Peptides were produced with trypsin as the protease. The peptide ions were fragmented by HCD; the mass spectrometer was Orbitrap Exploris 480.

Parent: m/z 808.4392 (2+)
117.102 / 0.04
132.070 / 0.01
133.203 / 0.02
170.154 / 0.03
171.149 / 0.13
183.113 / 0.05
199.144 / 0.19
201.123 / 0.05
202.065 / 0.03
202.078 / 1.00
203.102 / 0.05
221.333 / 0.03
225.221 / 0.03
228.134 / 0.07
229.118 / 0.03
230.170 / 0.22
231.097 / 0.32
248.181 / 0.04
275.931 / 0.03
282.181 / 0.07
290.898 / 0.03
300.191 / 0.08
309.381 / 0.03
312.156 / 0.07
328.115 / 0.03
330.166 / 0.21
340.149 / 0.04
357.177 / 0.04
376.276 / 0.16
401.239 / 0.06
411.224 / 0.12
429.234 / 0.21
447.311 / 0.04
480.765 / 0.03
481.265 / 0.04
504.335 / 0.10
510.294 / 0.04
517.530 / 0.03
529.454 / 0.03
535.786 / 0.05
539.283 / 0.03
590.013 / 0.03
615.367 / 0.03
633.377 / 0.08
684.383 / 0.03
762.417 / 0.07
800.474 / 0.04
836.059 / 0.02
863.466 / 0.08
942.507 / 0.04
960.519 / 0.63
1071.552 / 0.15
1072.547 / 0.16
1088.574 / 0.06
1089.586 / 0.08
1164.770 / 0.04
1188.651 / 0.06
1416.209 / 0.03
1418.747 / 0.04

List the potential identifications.
VVTEVQPTEEQK(+229.16)
Match confidence: 0.99

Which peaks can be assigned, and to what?
376.276 → y1
504.335 → y2
633.377 → y3
762.417 → y4
863.466 → y5
960.519 → y6
480.765 → y6 2+
1088.574 → y7
199.144 → b2
300.191 → b3
429.234 → b4
615.367 → y3-H2O
942.507 → y6-H2O
1071.552 → y7-NH3
535.786 → y7-H2O 2+
282.181 → b3-H2O
411.224 → b4-H2O
510.294 → b5-H2O
171.149 → a2
401.239 → a4
183.113 → int VT-H2O
201.123 → int VT
203.102 → int TE-CO
228.134 → int VQ
229.118 → int EV
231.097 → int TE
312.156 → int VTE-H2O
330.166 → int VTE
357.177 → int EVQ
230.170 → intact tag
1072.547 → y7-NH3 iso1
1089.586 → y7 iso1

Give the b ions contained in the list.
b2, b3 and b4.

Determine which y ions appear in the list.
y1, y2, y3, y4, y5, y6 and y7.

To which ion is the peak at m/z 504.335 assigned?
m/z: 504.335 | Ion: y2 | Description: the last 2 residues (QK), charge 1+

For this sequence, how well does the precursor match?
Computed m/z 808.4407, giving -1.8 ppm error.